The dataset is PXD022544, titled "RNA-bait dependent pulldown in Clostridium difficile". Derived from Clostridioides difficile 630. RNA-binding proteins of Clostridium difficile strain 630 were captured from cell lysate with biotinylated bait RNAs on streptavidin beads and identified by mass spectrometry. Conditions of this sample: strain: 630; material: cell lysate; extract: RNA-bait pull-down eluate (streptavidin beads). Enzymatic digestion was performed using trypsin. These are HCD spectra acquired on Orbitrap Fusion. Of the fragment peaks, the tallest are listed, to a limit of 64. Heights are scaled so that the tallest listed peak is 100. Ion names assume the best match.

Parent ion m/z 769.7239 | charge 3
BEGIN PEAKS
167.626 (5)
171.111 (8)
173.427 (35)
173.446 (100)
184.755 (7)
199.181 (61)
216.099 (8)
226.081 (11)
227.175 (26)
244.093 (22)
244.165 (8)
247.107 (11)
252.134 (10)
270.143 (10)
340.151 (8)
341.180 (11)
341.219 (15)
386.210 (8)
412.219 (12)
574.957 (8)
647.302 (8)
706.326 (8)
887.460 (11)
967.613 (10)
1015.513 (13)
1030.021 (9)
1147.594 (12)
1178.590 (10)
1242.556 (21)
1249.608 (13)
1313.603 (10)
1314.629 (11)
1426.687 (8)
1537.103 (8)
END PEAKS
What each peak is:
199.181 a2
227.175 b2
1242.556 y10
341.219 b3
1249.608 y11-64
412.219 internal-PTAAA
341.180 internal-PTAA
270.143 internal-PTA
252.134 internal-PTA-18
1313.603 y11
1426.687 y12
First choice: IINEPTAAALAYGM(+15.99)DKLDQEK
Confidence: highly likely, 90%
Molecular formula: C100H163N25O35S
Theoretical neutral mass: 2306.1464 Da
Matched intensity: 37%
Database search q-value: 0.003
From protein: Chaperone protein DnaK (dnaK, Q182E8)
Residues: 144-164
Species: Clostridioides difficile